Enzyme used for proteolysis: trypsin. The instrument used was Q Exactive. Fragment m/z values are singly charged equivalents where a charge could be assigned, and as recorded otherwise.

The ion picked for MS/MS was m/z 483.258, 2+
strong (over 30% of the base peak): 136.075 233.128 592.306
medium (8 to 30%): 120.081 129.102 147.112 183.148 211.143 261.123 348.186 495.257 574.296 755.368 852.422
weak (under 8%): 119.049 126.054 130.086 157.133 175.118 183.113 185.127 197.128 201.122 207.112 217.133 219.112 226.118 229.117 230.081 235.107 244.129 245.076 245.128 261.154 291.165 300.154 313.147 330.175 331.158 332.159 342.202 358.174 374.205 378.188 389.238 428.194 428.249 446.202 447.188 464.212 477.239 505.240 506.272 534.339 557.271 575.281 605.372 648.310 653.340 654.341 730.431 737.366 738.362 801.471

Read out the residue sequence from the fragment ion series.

With m/z 483.258 and charge 2+, the precursor has a neutral mass of 964.501 Da.

The y series is read from the C-terminus and starts from water plus a proton (19.018):
y1 147.112: +128.094 = K
y2 261.154: +114.042 = N
y3 348.186: +87.032 = S
y4 495.257: +147.071 = F
y5 592.306: +97.049 = P
y6 755.368: +163.062 = Y
y7 852.422: +97.054 = P
Last y -> MH+ (whole peptide): 113.09 = L/I

b series, read from the N-terminus, starting from a proton (1.007):
b2 211.143: +210.136 = tentatively L/I + P, order unknown
b3 374.205: +163.062 = Y

The peptide LPYPFSNK is the match, with a theoretical mass of 964.502 Da. These steps cannot tell L from I.

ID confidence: 0.99
Labelled peaks: y5 = 592.306, internal-PY-28 = 233.128, Imm-Y = 136.075, y6 = 755.368, internal-PY = 261.123, y7 = 852.422, Imm-F = 120.081, y1-18 = 129.102, y3 = 348.186, a2 = 183.148, b2 = 211.143, y1 = 147.112, y5-18 = 574.296, y4 = 495.257, y5-17 = 575.281, y2 = 261.154, internal-PF = 245.128, y1-17 = 130.086, internal-PFS = 332.159, internal-PF-28 = 217.133, internal-FS-28 = 207.112, internal-PFSN = 446.202, y6-18 = 737.366, y4-18 = 477.239, y6(2+) = 378.188, internal-FS = 235.107, internal-PYPF = 505.240, y3-17 = 331.158, y3-18 = 330.175, internal-PYP = 358.174, b3 = 374.205, y2-17 = 244.129